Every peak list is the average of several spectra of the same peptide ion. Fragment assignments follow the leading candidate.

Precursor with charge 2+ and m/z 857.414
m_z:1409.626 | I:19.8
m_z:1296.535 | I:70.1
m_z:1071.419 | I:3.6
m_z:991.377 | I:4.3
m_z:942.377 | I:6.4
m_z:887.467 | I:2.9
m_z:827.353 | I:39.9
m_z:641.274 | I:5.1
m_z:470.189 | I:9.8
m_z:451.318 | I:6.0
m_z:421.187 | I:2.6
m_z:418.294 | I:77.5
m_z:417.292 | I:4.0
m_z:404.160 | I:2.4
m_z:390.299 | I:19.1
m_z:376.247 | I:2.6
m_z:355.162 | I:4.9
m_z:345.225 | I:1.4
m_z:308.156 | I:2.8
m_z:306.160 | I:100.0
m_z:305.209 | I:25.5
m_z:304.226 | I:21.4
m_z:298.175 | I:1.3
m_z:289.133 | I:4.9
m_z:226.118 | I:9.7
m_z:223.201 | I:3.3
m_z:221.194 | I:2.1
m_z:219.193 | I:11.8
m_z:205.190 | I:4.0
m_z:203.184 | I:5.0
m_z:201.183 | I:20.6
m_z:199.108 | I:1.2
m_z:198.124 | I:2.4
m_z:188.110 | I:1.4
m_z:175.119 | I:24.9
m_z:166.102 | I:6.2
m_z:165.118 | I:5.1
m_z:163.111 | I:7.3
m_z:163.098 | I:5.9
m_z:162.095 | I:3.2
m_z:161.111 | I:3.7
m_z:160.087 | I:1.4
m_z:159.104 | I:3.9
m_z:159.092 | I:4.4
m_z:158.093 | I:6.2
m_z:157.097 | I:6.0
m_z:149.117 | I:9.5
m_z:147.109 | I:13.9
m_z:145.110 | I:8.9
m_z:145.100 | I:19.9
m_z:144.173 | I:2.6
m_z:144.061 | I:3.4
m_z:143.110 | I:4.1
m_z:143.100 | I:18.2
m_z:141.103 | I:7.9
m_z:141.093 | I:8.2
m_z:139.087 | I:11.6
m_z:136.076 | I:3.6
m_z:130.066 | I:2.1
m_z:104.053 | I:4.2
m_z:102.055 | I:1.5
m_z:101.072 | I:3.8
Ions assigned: 175.119 [y1 +R] | 306.160 [y2 +M] | 421.187 [y3 +D] | 641.274 [y5 +GY] | 827.353 [y6 +W] | 942.377 [y7 +D] | 1071.419 [y8 +E] | 1296.535 [y10 +PQ] | 418.294 [b1 +(itraq8)-L] | 158.093 [y1-NH3] | 289.133 [y2-NH3] | 404.160 [y3-NH3] | 390.299 [a1] | 198.124 [internal PQ-CO] | 226.118 [internal PQ] | 355.162 [internal PQE] | 470.189 [internal PQED] | 101.072 [Imm-Q] | 102.055 [Imm-E] | 104.053 [Imm-M] | 136.076 [Imm-Y] | 159.092 [Imm-W] | 305.209 [cleaved tag]
Ranked matches:
- (itraq8)-LPQEDWGYDMR - near certain
Calculated monoisotopic mass: 1712.8135 Da
Matched intensity: 62%
Cleavages seen: 8 of 10
Protein match: Uncharacterized oxidoreductase YdgJ (ydgJ, P77376)
Position in protein: 265-275
Taxon: Escherichia coli
Order taken from the database: P2-Q3, G7-Y8

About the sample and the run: Sample: Escherichia coli. Frag. method: HCD.